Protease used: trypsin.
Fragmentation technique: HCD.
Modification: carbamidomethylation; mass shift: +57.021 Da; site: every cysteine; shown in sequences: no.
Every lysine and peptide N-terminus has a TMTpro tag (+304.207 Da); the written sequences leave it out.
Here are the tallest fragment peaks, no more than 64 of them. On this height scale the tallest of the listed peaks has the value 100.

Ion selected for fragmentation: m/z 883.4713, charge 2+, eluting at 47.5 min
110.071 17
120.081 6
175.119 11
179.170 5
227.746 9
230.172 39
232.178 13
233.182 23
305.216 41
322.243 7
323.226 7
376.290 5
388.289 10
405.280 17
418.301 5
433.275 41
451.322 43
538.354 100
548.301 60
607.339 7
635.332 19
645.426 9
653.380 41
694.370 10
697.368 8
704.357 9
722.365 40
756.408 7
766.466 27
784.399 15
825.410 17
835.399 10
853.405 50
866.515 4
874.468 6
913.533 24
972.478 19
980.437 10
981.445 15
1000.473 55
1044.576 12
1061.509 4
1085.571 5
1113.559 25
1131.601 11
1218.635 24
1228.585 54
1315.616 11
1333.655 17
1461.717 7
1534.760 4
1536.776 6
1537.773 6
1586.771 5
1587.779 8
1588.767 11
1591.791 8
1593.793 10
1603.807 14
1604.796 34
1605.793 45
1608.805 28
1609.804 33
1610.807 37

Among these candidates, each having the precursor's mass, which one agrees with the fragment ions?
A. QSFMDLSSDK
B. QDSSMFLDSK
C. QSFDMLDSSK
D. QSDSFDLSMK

B, i.e. QDSSMFLDSK. Matched fragment ions of the b and y series: 6 for A, 18 for B, 6 for C and 8 for D.

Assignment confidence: 99%
Peak identities:
ion	m/z
y1	451.322
y2	538.354
y3	653.380
y4	766.466
y5	913.533
y6	1044.576
y7	1131.601
y8	1218.635
y9	1333.655
b1	433.275
b2	548.301
b3	635.332
b4	722.365
b5	853.405
b6	1000.473
b7	1113.559
b8	1228.585
b9	1315.616
b4-H2O	704.357
b5-H2O	835.399
a1	405.280
a3	607.339
a4	694.370
a5	825.410
a6	972.478
a7	1085.571
prec-H2O++	874.468
immonium F	120.081
tag ion	305.216